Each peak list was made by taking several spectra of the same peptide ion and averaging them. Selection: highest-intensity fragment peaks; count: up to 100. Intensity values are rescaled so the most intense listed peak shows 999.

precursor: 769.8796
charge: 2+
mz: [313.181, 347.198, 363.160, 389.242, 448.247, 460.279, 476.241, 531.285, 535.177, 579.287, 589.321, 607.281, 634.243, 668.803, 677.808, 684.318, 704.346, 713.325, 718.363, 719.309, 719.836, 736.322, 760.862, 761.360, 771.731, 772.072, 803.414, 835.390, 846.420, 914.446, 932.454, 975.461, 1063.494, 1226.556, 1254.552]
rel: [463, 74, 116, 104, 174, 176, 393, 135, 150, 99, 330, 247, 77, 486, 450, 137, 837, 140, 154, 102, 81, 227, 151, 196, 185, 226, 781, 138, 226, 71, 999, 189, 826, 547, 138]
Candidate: LAQYMEVDEATLR
Reliability: 99%
Matched intensity: 81%; Order not fixed by the main ion series: T11-R13
Interpreted peaks: 313.181 -> b3, 363.160 -> internal AQY, 389.242 -> y3, 448.247 -> a4, 460.279 -> y4, 476.241 -> b4, 579.287 -> a5, 589.321 -> y5, 607.281 -> b5, 668.803 -> y11-H2O 2+, 677.808 -> y11 2+, 704.346 -> y6, 713.325 -> y12 2+, 736.322 -> b6, 760.862 -> precursor-H2O 2+, 761.360 -> precursor-NH3 2+, 803.414 -> y7, 835.390 -> b7, 914.446 -> y8-H2O, 932.454 -> y8, 1063.494 -> y9, 1226.556 -> y10

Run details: Species of origin: Zea mays. Acquired with CID fragmentation.